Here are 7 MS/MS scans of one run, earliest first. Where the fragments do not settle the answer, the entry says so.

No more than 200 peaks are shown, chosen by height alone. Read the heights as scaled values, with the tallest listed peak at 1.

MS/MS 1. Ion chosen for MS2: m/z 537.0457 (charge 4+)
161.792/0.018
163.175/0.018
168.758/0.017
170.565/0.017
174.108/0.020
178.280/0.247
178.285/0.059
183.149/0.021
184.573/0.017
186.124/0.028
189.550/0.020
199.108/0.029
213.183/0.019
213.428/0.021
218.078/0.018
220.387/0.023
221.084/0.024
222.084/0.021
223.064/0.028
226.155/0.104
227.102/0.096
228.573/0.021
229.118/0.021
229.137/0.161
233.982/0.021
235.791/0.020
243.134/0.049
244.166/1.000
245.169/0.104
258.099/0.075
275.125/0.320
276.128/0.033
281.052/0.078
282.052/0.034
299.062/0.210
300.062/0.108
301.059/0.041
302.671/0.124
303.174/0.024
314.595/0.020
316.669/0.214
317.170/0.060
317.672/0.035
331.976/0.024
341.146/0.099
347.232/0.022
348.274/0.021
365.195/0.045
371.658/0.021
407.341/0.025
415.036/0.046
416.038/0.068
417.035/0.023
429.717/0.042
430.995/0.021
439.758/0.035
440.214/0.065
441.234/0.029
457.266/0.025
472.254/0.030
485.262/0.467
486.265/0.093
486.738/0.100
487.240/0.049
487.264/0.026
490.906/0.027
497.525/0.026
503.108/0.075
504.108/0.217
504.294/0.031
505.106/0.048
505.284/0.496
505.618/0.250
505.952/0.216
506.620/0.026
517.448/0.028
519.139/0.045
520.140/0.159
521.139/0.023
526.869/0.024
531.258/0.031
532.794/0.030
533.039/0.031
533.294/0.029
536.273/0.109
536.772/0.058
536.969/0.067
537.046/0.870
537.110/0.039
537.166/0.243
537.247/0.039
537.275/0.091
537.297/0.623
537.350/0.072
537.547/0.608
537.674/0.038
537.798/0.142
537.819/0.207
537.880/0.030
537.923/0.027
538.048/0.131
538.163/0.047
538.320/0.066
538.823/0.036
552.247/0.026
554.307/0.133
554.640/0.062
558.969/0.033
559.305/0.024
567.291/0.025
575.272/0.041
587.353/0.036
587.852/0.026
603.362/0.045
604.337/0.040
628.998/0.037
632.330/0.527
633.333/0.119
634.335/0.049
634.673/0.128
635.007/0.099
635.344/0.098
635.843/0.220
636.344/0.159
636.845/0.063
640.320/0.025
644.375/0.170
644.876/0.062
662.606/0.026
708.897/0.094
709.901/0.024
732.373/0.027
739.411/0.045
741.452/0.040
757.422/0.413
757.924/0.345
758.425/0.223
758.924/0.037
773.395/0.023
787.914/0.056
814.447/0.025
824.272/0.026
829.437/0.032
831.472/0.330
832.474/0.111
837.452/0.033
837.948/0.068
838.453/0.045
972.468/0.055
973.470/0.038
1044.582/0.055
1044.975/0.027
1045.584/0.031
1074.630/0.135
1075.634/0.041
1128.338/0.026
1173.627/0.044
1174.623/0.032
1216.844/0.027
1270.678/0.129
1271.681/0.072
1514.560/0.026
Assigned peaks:
244.166	y2+ +PK
741.452	y7+
439.758	y8++ +H
1074.630	y10+ +PV
587.353	y11++ +V
644.375	y12++ +N
708.897	y13++ +E
757.422	y14++ +P
505.284	y14+++
554.307	y15+++ +F
275.125	b2+ +HH
485.262	b4+ +PL
243.134	b4++
632.330	b5+ +F
316.669	b5++
365.195	b6++ +P
429.717	b7++ +E
972.468	b8+ +N
486.738	b8++
787.914	b14++
837.452	b15++ +V
634.673	b17+++ +ID
226.155	y2-H2O+
457.266	a4+
604.337	a5+
532.794	precursor-NH3++++
537.046	precursor++++
199.108	internal PE-CO
227.102	internal PE
229.118	internal ID
341.146	internal PEN
440.214	internal PENV
504.294	internal PVHGL
603.362	internal PVHGLV
245.169	y2+ iso1
276.128	b2+ iso1
317.170	b5++ iso1
317.672	b5++ iso2
486.265	b4+ iso1
487.240	b8++ iso1
487.264	b4+ iso2
505.618	y14+++ iso1
505.952	y14+++ iso2
533.039	precursor-NH3++++ iso1
533.294	precursor-NH3++++ iso2
554.640	y15+++ iso1
587.852	y11++ iso1
633.333	b5+ iso1
634.335	b5+ iso2
635.007	b17+++ iso1
635.344	b17+++ iso2
644.876	y12++ iso1
757.924	y14++ iso1
758.425	y14++ iso2
758.924	y14++ iso3
973.470	b8+ iso1
1075.634	y10+ iso1
Peptide candidates: {"HHPLFPENVPVHGLVIDPK": "99%"}
Protein: Putative carbonic anhydrase YtiB (ytiB, O34872)
Neutral mass: 2144.154 Da

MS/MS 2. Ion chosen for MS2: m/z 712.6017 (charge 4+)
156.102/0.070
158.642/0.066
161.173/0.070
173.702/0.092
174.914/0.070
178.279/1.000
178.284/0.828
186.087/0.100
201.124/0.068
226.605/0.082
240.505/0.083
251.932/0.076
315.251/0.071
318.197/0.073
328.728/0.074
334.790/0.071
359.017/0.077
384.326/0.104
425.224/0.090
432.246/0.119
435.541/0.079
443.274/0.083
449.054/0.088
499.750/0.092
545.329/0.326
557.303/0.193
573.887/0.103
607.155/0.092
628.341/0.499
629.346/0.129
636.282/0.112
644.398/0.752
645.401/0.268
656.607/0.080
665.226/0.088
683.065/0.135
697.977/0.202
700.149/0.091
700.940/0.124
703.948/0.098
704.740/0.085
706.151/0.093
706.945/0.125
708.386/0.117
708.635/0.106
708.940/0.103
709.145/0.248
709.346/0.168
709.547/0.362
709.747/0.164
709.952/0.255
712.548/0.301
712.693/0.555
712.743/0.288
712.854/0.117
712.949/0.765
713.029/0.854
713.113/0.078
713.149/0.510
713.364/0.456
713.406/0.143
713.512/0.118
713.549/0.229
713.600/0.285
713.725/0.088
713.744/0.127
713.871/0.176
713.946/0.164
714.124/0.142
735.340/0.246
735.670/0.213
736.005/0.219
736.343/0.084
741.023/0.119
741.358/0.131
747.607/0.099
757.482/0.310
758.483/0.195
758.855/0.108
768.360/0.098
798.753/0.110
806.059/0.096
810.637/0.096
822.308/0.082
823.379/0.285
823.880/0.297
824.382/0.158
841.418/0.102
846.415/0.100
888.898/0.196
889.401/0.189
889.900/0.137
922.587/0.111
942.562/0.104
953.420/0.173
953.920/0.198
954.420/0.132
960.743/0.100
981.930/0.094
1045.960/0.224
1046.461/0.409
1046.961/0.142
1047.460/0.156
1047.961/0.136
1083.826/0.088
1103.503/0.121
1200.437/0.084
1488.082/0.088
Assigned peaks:
432.246	y4+
545.329	y5+ +I
644.398	y6+ +V
757.482	y7+ +I
443.274	y8++ +Q
942.562	y9+ +G
557.303	b5+
628.341	b6+ +A
758.855	b14++
823.379	b15++ +E
888.898	b16++ +M
953.420	b17++ +E
981.930	b18++ +G
1045.960	b19++ +Q
735.340	b20+++ +I
768.360	b21+++ +V
806.059	b22+++ +I
629.346	b6+ iso1
645.401	y6+ iso1
735.670	b20+++ iso1
736.005	b20+++ iso2
736.343	b20+++ iso3
758.483	y7+ iso1
823.880	b15++ iso1
824.382	b15++ iso2
889.401	b16++ iso1
889.900	b16++ iso2
953.920	b17++ iso1
954.420	b17++ iso2
1046.461	b19++ iso1
1046.961	b19++ iso2
1047.460	b19++ iso3
Peptide candidates: {"RSEIAAPSSEMKNDEMEGQIVIGDLK": "90%"}
Protein: Alkaline phosphatase synthesis transcriptional regulatory protein PhoP (phoP, P13792)
Neutral mass: 2846.378 Da

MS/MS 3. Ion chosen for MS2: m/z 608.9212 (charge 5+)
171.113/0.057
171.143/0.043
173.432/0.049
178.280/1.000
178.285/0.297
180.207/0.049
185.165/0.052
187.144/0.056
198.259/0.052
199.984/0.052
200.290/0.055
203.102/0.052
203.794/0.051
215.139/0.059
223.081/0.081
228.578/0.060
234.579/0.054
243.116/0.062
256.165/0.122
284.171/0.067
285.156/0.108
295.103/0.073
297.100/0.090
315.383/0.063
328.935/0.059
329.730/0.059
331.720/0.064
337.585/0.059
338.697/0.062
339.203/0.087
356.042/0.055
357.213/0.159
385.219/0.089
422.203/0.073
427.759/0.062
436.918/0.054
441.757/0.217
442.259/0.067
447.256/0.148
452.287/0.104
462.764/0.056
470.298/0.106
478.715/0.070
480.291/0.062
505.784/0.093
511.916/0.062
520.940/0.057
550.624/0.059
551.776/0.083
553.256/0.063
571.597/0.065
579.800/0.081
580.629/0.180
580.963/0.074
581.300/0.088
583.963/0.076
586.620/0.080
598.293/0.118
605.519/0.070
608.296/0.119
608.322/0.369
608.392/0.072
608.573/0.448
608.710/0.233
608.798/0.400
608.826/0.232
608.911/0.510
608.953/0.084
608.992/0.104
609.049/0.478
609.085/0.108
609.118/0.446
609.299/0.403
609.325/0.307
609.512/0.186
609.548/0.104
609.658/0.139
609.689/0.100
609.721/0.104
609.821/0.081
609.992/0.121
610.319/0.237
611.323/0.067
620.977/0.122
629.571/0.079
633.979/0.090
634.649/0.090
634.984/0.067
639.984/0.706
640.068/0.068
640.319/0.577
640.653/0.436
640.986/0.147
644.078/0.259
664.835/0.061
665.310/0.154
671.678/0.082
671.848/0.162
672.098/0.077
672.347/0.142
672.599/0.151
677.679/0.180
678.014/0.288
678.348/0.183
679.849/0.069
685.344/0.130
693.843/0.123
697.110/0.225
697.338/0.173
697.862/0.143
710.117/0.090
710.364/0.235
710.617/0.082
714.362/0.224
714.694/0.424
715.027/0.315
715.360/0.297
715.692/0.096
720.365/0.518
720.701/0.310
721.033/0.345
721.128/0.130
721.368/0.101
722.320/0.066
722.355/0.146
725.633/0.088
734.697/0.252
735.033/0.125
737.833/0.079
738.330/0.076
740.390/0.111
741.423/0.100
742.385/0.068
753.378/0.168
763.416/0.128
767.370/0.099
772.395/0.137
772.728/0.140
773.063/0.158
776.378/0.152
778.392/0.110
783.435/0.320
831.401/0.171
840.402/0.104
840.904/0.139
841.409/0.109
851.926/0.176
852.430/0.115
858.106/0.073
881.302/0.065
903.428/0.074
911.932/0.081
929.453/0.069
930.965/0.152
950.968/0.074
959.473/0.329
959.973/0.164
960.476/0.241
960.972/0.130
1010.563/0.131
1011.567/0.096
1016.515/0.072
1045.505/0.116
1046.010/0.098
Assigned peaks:
284.171	y2+ +HK
480.291	y4+ +PV
665.310	y11++
778.392	y13++ +LI
851.926	y14++ +F
930.965	y16++ +SA
620.977	y16+++
959.473	y17++ +G
639.984	y17+++
677.679	y18+++ +I
720.365	y19+++ +Q
772.395	y21+++ +GV
256.165	b3+ +AAL
357.213	b4+ +T
470.298	b5+ +L
783.435	b9+
1010.563	b11+ +VQ
950.968	y17-NH3++
339.203	b4-H2O+
452.287	b5-H2O+
605.519	precursor-NH3^5
285.156	internal QGV
640.319	y17+++ iso1
640.653	y17+++ iso2
640.986	y17+++ iso3
678.014	y18+++ iso1
678.348	y18+++ iso2
720.701	y19+++ iso1
721.033	y19+++ iso2
721.368	y19+++ iso3
772.728	y21+++ iso1
773.063	y21+++ iso2
852.430	y14++ iso1
959.973	y17++ iso1
960.476	y17++ iso2
960.972	y17++ iso3
1011.567	b11+ iso1
Peptide candidates: {"AALTLGAQGVQIGSAFLIC[+71.0371]HESNAHPVHK": "90%"}
Protein: Probable nitronate monooxygenase (yrpB, O05413)
Neutral mass: 3039.570 Da

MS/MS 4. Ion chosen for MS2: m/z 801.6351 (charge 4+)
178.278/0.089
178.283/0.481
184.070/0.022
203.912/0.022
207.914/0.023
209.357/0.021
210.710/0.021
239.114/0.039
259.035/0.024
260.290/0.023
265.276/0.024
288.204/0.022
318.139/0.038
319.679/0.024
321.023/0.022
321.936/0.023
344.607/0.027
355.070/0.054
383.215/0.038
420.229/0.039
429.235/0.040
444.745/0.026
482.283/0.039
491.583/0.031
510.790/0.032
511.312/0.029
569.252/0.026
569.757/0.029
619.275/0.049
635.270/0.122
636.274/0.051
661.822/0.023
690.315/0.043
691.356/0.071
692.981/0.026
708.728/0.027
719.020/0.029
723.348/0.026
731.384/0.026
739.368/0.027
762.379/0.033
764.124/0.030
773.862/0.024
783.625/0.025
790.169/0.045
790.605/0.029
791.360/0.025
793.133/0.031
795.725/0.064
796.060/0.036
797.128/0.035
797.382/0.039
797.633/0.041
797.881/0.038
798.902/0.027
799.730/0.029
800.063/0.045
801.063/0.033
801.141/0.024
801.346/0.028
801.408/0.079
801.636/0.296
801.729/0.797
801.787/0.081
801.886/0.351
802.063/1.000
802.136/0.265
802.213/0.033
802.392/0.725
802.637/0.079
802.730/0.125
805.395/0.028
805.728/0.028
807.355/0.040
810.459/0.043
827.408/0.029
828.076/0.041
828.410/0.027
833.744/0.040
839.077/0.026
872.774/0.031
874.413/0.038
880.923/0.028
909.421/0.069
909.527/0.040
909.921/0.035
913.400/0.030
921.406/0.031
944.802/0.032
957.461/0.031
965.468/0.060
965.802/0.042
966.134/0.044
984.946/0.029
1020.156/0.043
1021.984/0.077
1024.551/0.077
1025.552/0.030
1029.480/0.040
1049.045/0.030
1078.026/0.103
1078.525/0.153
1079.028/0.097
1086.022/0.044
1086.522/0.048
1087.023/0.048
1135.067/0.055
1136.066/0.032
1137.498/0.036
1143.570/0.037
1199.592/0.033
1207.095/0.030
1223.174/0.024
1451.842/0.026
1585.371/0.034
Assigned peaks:
619.275	y5+
690.315	y6+ +A
791.360	y7+ +T
1029.480	b17++
1086.022	b18++ +L
1207.095	b20++ +IE
797.128	precursor-H2O++++
797.382	precursor-NH3++++
801.636	precursor++++
797.633	precursor-NH3++++ iso1
797.881	precursor-NH3++++ iso2
801.886	precursor++++ iso1
802.136	precursor++++ iso2
802.392	precursor++++ iso3
1086.522	b18++ iso1
1087.023	b18++ iso2
Peptide candidates: {"FYAAHHPFTM[Oxidation]PVREDLELIETAPEDMK": "40%", "FYAAHHPFTMPVREDLELIETAPEDM[Oxidation]K": "15%"}
Neutral mass: 3202.511 Da

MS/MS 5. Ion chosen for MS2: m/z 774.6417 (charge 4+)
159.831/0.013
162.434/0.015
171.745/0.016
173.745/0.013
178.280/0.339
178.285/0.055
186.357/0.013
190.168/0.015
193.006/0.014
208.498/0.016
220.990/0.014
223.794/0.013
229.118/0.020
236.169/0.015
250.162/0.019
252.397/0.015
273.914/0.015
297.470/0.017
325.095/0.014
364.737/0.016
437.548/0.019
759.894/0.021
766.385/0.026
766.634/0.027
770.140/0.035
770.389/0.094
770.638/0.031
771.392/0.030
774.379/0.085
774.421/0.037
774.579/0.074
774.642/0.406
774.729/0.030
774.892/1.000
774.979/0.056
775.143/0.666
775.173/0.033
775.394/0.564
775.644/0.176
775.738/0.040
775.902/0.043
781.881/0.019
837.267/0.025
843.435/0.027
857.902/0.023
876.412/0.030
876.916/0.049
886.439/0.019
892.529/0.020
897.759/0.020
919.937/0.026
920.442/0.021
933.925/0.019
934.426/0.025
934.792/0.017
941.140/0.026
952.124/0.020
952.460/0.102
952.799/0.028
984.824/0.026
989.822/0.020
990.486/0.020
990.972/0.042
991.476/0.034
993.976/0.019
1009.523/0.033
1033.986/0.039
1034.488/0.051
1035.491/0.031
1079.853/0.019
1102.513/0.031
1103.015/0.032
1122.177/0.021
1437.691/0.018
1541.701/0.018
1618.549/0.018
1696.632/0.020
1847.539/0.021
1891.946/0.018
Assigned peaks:
876.412	y15++
933.925	y16++ +D
1033.986	y18++ +SL
1102.513	y19++ +H
952.124	y24+++
989.822	y25+++ +I
892.529	b7+
770.140	precursor-H2O++++
770.389	precursor-NH3++++
774.642	precursor++++
770.638	precursor-NH3++++ iso1
774.892	precursor++++ iso1
775.143	precursor++++ iso2
775.394	precursor++++ iso3
876.916	y15++ iso1
934.426	y16++ iso1
1034.488	y18++ iso1
1103.015	y19++ iso1
Peptide candidates: {"KIFNYLIHSLDSNGYLEEDIEEAARR": "90%"}
Protein: RNA polymerase sigma-54 factor (sigL, P24219)
Neutral mass: 3094.538 Da

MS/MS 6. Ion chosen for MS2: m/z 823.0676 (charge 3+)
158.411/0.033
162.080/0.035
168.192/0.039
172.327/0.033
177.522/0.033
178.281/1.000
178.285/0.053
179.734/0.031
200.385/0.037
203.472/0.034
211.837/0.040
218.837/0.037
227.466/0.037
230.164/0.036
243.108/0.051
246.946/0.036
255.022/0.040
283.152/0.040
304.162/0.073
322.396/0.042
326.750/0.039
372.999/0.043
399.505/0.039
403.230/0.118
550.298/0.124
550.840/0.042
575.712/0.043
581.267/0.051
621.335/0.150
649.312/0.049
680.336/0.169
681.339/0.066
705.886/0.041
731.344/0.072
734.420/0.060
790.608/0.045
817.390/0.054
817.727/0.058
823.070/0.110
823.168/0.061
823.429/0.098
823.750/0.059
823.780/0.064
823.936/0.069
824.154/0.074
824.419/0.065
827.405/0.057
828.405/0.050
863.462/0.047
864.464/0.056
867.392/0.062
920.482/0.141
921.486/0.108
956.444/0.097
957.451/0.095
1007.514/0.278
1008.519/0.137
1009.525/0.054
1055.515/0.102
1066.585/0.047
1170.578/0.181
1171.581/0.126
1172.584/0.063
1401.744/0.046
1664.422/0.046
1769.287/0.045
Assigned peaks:
304.162	y2+ +ER
403.230	y3+ +V
550.298	y4+ +F
621.335	y5+ +A
734.420	y6+ +L
863.462	y7+ +E
920.482	y8+ +G
1007.514	y9+ +S
1170.578	y10+ +Y
581.267	b6+
680.336	b7+ +V
827.405	b8+ +F
956.444	b9+ +E
1055.515	b10+ +V
649.312	b12++ +NQ
867.392	b16++
817.390	precursor-NH3+++
823.070	precursor+++
243.108	internal NQ
681.339	b7+ iso1
817.727	precursor-NH3+++ iso1
828.405	b8+ iso1
921.486	y8+ iso1
957.451	b9+ iso1
1008.519	y9+ iso1
1009.525	y9+ iso2
1171.581	y10+ iso1
1172.584	y10+ iso2
Peptide candidates: {"GHDSIAVFEVNQYSGELAFVER": "99%"}
Protein: 6-phosphogluconolactonase (pgl, O34499)
Neutral mass: 2466.181 Da

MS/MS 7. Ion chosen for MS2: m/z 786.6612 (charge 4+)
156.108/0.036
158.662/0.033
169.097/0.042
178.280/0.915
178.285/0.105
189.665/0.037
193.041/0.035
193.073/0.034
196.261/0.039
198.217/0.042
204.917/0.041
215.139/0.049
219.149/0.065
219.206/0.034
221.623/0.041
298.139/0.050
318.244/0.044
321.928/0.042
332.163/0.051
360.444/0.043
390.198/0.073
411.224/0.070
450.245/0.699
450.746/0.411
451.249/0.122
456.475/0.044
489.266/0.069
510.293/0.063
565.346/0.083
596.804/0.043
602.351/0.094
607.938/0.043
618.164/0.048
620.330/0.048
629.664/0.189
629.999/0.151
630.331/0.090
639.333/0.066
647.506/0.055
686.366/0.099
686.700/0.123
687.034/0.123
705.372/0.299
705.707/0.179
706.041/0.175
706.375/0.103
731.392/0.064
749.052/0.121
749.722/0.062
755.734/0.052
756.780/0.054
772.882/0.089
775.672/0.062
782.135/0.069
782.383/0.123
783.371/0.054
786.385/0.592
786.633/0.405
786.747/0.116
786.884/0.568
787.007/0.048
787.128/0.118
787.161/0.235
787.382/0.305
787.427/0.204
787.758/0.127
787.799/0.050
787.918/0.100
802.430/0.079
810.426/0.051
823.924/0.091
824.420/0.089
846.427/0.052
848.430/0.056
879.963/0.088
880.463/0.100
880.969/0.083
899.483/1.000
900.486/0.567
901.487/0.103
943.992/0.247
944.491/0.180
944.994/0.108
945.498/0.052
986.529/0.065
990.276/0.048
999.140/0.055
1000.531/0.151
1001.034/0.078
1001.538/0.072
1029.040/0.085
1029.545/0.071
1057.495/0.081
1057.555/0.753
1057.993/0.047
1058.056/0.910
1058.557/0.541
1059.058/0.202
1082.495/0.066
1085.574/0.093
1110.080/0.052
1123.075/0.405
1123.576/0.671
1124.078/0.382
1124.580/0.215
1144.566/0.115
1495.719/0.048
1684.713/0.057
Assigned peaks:
390.198	y3+ +ENK
489.266	y4+ +V
602.351	y5+ +L
731.392	y6+ +E
802.430	y7+ +A
899.483	y8+ +P
450.245	y8++
1144.566	y11+ +GGM
565.346	b5+
879.963	b15++
943.992	b16++ +Q
629.664	b16+++
1000.531	b17++ +L
1029.040	b18++ +G
686.366	b18+++
1057.555	b19++ +G
705.372	b19+++
1123.075	b20++ +M
749.052	b20+++
620.330	y12-H2O++
169.097	internal PA
298.139	internal PAE
411.224	internal PAEL
510.293	internal PAELV
639.333	internal PAELVE
450.746	y8++ iso1
451.249	y8++ iso2
629.999	b16+++ iso1
630.331	b16+++ iso2
686.700	b18+++ iso1
687.034	b18+++ iso2
705.707	b19+++ iso1
706.041	b19+++ iso2
706.375	b19+++ iso3
880.463	b15++ iso1
880.969	b15++ iso2
900.486	y8+ iso1
901.487	y8+ iso2
944.491	b16++ iso1
944.994	b16++ iso2
945.498	b16++ iso3
1001.034	b17++ iso1
1001.538	b17++ iso2
1029.545	b18++ iso1
1058.056	b19++ iso1
1058.557	b19++ iso2
1059.058	b19++ iso3
1123.576	b20++ iso1
1124.078	b20++ iso2
1124.580	b20++ iso3
Peptide candidates: {"KVSHLPDDQFLDHIIQLGGMPAELVENK": "90%"}
Protein: Surfactin synthase thioesterase subunit (srfAD, Q08788)
Neutral mass: 3142.616 Da

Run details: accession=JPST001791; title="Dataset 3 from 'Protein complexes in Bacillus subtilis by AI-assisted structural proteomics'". Sampled organism(s): Bacillus subtilis subsp. subtilis str. 168. Cells crosslinked in suspension with DSSO, lysed; soluble proteome fractionated by protein SEC into pools; tryptic digestion; crosslinked peptides enriched by SCX and separated by peptide SEC; Orbitrap Fusion Lumos or Q Exactive HF LC-MS/MS. Experimental condition: strain: 168; material: cells, soluble proteome; treatment: in-cell crosslinking with DSSO; extract: crosslinked peptides enriched by cation exchange and size exclusion chromatography. Digestion enzyme: trypsin. MS used: Orbitrap Fusion Lumos.